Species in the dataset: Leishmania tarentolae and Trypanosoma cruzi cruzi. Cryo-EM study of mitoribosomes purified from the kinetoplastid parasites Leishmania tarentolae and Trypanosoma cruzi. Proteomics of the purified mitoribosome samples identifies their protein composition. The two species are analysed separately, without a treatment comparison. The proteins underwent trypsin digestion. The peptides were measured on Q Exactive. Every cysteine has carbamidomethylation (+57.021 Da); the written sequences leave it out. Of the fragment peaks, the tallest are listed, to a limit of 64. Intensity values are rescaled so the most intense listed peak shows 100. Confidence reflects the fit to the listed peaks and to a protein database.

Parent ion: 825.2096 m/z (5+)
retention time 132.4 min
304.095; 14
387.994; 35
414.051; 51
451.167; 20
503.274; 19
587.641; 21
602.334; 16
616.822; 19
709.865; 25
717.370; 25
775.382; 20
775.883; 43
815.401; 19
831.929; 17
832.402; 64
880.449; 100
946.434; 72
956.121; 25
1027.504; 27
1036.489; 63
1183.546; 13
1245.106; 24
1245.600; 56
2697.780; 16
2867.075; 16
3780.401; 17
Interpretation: ARFAGVDDNPTITFKPWETSEPLMADYGWQRGQLPK, 90%
Modified residues: none
Elemental formula: C187H277N49O55S
Calculated monoisotopic mass: 4121.0105 Da
Error: +0.3 ppm
Intensity explained: 55%
Measured neutral mass: 4121.012 Da
Peak assignments: 616.822 (y10(2+)); 709.865 (y12(2+)); 775.382 (y13(2+)); 831.929 (y14(2+)); 880.449 (y15(2+)); 1245.106 (y21(2+)); 503.274 (b5); 602.334 (b6); 717.370 (b7); 832.402 (b8); 946.434 (b9); 1245.600 (y21(2+) isotope)